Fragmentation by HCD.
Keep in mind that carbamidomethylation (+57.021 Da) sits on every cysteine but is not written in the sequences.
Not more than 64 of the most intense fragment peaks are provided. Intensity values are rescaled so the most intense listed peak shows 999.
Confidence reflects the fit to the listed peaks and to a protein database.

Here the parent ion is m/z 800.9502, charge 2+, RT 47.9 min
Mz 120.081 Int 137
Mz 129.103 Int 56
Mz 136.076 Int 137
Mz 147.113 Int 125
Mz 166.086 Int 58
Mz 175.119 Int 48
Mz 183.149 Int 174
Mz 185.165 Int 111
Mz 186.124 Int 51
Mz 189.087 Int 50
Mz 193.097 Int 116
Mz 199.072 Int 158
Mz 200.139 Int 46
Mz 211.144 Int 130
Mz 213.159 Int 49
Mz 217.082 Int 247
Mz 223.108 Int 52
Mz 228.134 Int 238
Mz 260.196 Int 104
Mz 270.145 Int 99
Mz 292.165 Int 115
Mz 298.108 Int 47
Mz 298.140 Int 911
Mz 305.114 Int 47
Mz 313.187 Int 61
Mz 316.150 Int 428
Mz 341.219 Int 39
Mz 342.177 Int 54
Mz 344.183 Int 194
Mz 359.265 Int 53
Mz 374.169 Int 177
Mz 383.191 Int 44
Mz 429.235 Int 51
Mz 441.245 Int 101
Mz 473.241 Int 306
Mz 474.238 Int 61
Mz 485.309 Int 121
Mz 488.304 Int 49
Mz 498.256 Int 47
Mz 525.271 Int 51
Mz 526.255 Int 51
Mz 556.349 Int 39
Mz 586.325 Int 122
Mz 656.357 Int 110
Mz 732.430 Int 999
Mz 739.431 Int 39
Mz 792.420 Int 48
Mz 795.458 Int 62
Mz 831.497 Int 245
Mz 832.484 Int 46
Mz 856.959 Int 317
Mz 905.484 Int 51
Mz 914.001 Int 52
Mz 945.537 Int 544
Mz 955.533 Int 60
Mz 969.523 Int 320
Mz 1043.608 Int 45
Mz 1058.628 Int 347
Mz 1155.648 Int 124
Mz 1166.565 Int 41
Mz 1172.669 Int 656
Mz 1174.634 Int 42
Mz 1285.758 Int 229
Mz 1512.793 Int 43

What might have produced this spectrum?
DTVINLNVPFEVIK
Chance of being right: 0.99

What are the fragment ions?
- 732.43: y6+
- 298.14: b3-H2O+
- 1172.67: y10+
- 945.54: y8+
- 316.15: b3+
- 1058.63: y9+
- 473.24: internal VPFE
- 217.08: b2+
- 831.50: y7+
- 228.13: internal IN
- 1285.76: y11+
- 374.17: internal PFE
- 199.07: b2-H2O+
- 120.08: imm. F
- 147.11: y1+
- 1155.65: y10-NH3+
- 586.33: internal PFEVI
- 185.17: internal VI-CO
- 656.36: b6+
- 260.20: y2+
- 441.25: internal NLNV
- 129.10: y1-H2O+
- 342.18: internal NLN
- 359.27: y3+
- 525.27: b5-H2O+
- 429.24: b4+
- 526.26: b5-NH3+
- 189.09: a2+
- 488.30: y4+
- 213.16: internal VI
- 200.14: internal IN-CO
- 341.22: internal INL

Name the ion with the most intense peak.
Ion: y6+. m/z: 732.430. Corresponds to the last 6 residues (PFEVIK), charge 1+.

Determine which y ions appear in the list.
y1, y2, y3, y4, y6, y7, y8, y9, y10 and y11.